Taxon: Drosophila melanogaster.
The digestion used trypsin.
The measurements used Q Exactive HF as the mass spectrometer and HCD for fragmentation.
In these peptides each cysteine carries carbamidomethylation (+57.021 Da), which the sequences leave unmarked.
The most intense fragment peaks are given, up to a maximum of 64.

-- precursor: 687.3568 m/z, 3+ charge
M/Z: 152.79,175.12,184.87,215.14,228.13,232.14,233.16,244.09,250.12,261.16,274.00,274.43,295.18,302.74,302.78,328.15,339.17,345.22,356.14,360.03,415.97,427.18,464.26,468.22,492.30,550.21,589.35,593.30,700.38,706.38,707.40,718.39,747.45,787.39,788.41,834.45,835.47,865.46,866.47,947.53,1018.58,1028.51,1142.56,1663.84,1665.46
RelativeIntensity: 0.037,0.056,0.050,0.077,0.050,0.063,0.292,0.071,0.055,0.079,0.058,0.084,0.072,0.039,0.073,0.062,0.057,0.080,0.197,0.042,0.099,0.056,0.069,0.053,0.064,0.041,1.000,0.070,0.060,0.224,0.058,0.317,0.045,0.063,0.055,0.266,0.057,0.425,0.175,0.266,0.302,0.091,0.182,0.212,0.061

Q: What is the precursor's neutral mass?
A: 2059.049 Da; that is (m/z − 1.00728) times 3.

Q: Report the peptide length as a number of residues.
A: The peptide is 18 residues long.

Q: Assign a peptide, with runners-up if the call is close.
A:
1. FLETAGSVLNYFEPFLGR, probability 99%

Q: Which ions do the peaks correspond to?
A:
y1: 175.12
int LN: 228.13
y2: 232.14
a2: 233.16
b2: 261.16
y5^2: 295.18
y3: 345.22
y4: 492.30
y5: 589.35
y6-18: 700.38
y6: 718.39
b8-18: 787.39
y7: 865.46
y8: 1028.51
y9: 1142.56

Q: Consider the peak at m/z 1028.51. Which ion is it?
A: m/z 1028.51 = y8; the last 8 residues (YFEPFLGR), charge 1+.